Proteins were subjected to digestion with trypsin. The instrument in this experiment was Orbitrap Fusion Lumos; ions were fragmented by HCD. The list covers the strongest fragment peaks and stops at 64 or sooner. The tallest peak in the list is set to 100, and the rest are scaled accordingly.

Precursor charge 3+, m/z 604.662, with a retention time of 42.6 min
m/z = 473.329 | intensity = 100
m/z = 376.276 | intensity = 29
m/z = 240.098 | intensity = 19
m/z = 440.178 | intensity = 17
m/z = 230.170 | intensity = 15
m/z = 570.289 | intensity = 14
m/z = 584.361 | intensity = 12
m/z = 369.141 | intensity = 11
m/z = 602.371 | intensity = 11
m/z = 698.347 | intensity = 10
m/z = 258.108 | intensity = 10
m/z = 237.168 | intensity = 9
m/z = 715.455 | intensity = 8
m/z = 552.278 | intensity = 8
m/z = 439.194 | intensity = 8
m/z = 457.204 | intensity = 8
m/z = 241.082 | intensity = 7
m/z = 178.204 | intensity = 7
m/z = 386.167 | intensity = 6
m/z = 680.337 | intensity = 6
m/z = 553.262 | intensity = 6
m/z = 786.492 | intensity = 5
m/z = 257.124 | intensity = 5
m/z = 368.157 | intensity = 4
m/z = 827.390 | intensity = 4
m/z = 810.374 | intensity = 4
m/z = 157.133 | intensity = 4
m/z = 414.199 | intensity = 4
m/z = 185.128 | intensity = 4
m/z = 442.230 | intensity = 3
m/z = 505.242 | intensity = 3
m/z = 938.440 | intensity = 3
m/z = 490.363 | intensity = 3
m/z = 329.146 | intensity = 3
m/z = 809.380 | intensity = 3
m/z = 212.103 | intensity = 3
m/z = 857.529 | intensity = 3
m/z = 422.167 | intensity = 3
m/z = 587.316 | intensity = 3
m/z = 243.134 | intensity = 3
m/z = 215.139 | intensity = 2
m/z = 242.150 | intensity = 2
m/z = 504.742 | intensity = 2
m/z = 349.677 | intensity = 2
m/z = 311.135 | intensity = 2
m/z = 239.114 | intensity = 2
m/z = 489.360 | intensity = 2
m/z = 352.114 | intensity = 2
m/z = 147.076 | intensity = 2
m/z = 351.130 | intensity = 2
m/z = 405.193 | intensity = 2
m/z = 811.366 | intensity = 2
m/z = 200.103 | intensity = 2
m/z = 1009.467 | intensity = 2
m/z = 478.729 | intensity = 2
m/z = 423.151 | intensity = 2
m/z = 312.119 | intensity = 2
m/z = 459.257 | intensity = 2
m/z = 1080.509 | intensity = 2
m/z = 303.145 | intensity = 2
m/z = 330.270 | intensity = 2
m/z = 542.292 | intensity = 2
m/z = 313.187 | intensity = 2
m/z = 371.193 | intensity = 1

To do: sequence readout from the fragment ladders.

Neutral mass 1810.964 Da (precursor m/z 604.662, 3+).

We read the y series from the C-terminus, starting from water plus a proton (19.018):
y1 376.276: +357.258 = K(+229.16)
y2 473.329: +97.053 = P
y3 602.371: +129.042 = E
y4 715.455: +113.084 = L/I
y5 786.492: +71.037 = A
y6 857.529: +71.037 = A
Beyond the last y ion, up to the whole peptide (MH+): 954.44 = a gap (residues unknown)

With a proton (1.007) as the starting point, the b ladder from the N-terminus reads:
b2 257.124: +256.117 = a gap consistent with Q + Q
b3 386.167: +129.043 = E
b4 457.204: +71.037 = A
b5 570.289: +113.085 = L/I
b6 698.347: +128.058 = Q
b7 827.390: +129.043 = E

The complement of y 857.529 lies 128.06 from b 827.390: Q

Reading, N- to C-terminus: {256.117}EALQEQAALEPK[TMT6plex] (unresolved stretches are given as masses). L = Leu or Ile.

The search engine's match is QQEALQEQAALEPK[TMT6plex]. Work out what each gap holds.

256.117 = QQ (calculated 256.117)
The peptide's calculated mass is 1810.963 Da.

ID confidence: 99%
Ions assigned: 376.276 is y1 | 473.329 is y2 | 237.168 is y2++ | 602.371 is y3 | 715.455 is y4 | 786.492 is y5 | 857.529 is y6 | 257.124 is b2 | 386.167 is b3 | 457.204 is b4 | 570.289 is b5 | 698.347 is b6 | 827.390 is b7 | 584.361 is y3-H2O | 239.114 is b2-H2O | 240.098 is b2-NH3 | 368.157 is b3-H2O | 369.141 is b3-NH3 | 439.194 is b4-H2O | 440.178 is b4-NH3 | 552.278 is b5-H2O | 553.262 is b5-NH3 | 680.337 is b6-H2O | 809.380 is b7-H2O | 1009.467 is b9-NH3 | 542.292 is a5 | 157.133 is internal-AL-CO | 185.128 is internal-AL | 200.103 is internal-QA | 215.139 is internal-LE-CO | 242.150 is internal-LQ | 243.134 is internal-LE | 258.108 is internal-QE | 311.135 is internal-QEA-H2O | 313.187 is internal-ALQ | 329.146 is internal-QEA | 371.193 is internal-LQE | 442.230 is internal-QEAL | 230.170 is intact tag